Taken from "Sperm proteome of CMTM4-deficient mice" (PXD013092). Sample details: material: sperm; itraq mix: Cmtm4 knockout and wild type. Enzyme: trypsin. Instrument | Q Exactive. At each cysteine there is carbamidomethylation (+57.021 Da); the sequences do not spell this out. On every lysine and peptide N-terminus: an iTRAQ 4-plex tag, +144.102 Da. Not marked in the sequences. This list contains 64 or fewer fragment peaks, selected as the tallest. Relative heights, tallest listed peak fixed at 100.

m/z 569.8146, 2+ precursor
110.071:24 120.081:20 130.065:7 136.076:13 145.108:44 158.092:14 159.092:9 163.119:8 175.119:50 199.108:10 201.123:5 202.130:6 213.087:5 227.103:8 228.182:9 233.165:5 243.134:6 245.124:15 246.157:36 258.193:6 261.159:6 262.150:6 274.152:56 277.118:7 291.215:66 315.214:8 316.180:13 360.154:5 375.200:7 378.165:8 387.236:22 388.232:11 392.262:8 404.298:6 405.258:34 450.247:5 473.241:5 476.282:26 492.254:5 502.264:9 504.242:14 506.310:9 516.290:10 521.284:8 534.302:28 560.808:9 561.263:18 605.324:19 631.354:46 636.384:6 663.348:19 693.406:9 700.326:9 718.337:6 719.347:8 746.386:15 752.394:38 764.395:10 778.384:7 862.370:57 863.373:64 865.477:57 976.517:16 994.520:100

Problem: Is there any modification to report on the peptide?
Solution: Modifications to report: none.

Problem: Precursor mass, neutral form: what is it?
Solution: 1137.615 Da, the result of (m/z minus 1.00728) times 2.

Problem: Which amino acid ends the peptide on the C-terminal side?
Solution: Arginine (R)

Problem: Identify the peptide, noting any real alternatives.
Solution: ELFETISR
Est. probability: 99%

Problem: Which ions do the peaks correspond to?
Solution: immonium F = 120.081, intact tag = 145.108, y1-NH3 = 158.092, y1 = 175.119, y2-NH3 = 245.124, a1 = 246.157, y2 = 262.150, b1 = 274.152, internal FET-H2O = 360.154, internal FET = 378.165, b2 = 387.236, y4 = 476.282, a3 = 506.310, b3-H2O = 516.290, b3 = 534.302, parent-H2O++ = 560.808, y5 = 605.324, b4 = 663.348, b5-H2O = 746.386, y6 = 752.394, b5 = 764.395, y7 = 865.477

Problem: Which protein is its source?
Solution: Cytoplasmic dynein 2 heavy chain 1 (Dync2h1, Q45VK7), residues 200 to 207.

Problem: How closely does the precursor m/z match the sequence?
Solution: A theoretical m/z of 569.8149 puts the error at -0.5 ppm.

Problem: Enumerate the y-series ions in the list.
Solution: y1, y2, y4, y5, y6 and y7.

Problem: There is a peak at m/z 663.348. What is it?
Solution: m/z 663.348 is b4: the first 4 residues (ELFE), charge 1+.